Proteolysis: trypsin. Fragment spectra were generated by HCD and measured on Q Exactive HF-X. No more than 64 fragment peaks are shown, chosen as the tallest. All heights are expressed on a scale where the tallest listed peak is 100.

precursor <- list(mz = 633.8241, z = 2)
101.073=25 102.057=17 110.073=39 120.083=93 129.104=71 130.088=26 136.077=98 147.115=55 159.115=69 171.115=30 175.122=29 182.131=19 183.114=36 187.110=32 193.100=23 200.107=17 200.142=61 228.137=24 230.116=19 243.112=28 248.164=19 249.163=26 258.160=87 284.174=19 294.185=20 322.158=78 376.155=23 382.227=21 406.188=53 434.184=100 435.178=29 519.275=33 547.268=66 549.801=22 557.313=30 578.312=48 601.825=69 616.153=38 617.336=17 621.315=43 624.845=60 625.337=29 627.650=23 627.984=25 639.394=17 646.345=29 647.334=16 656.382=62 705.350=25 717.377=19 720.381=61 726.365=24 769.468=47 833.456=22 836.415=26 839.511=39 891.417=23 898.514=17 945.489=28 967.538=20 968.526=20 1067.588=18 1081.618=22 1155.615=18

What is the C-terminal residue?
Arginine (R).

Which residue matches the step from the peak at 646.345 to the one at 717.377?
The separation is 71.032, consistent with alanine (A) at residue mass 71.037.

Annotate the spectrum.
| m/z | ion |
|---|---|
| 175.12 | y1 |
| 322.16 | y2 |
| 621.32 | y5 |
| 720.38 | y6 |
| 833.46 | y7 |
| 1155.62 | y10 |
| 578.31 | y10 2+ |
| 434.18 | b4 |
| 547.27 | b5 |
| 646.35 | b6 |
| 717.38 | b7 |
| 945.49 | b9 |
| 258.16 | y2-CH4SO |
| 557.31 | y5-CH4SO |
| 656.38 | y6-CH4SO |
| 769.47 | y7-CH4SO |
| 406.19 | a4 |
| 519.28 | a5 |
| 601.83 | precursor-CH4SO 2+ |
| 376.16 | internal-LDM[Oxidation] |
| 101.07 | imm Q |
| 110.07 | imm H |

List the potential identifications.
[Gln->pyro-Glu]-QANHIVALDM[Oxidation]R
Estimated confidence: 99%